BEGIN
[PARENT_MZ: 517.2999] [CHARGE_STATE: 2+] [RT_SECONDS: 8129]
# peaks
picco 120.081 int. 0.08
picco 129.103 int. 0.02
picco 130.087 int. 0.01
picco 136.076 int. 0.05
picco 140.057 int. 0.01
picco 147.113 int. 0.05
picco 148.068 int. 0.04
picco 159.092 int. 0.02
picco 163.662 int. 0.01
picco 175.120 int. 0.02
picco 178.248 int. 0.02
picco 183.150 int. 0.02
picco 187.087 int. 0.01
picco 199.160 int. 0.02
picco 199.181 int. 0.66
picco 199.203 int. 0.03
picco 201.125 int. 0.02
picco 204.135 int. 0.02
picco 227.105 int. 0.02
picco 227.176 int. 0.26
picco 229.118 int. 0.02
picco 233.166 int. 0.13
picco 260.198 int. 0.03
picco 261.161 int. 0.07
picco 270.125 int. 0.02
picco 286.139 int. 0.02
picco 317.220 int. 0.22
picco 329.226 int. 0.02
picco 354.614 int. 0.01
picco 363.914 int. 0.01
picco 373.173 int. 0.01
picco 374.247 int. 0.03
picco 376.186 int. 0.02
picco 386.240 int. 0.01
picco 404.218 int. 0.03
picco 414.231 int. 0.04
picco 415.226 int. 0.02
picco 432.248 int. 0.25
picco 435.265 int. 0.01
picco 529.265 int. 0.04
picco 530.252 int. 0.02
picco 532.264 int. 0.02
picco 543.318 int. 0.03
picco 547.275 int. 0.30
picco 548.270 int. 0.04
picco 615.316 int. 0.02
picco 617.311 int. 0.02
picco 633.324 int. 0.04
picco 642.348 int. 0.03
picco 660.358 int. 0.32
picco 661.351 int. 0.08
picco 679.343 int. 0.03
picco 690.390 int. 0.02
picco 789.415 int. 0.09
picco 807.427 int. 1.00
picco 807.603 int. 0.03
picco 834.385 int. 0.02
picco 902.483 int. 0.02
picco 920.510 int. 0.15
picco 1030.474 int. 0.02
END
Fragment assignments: 120.081 -> Imm-F | 129.103 -> y1-H2O | 130.087 -> y1-NH3 | 147.113 -> y1 | 199.181 -> a2 | 201.125 -> int LD-CO | 227.176 -> b2 | 229.118 -> int LD | 233.166 -> int LF-CO | 260.198 -> y2 | 261.161 -> int LF | 286.139 -> int N(+0.98)GI | 317.220 -> y3 | 374.247 -> b3 | 376.186 -> int FLD | 404.218 -> y7++ | 432.248 -> y4 | 529.265 -> y5-H2O | 530.252 -> y5-NH3 | 547.275 -> y5 | 642.348 -> y6-H2O | 660.358 -> y6 | 789.415 -> y7-H2O | 807.427 -> y7 | 920.510 -> y8
Top hit: LLFLDN(+0.98)GIK
Posterior probability: 0.99
Mods: deamidation on N6
Theoretical neutral mass: 1032.5855 Da
Share of listed intensity explained: 82%

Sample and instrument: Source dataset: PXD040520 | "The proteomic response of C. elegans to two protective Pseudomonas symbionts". The sample was obtained from Caenorhabditis elegans. Sample conditions: material: whole body; genotype: wild type; treatment: Pseudomonas lurida MYb11; time: 12 h post L4 (young adult); medium: peptone-free medium plates. The protease used was trypsin. Precursors were fragmented using HCD; instrument: Orbitrap Fusion Lumos.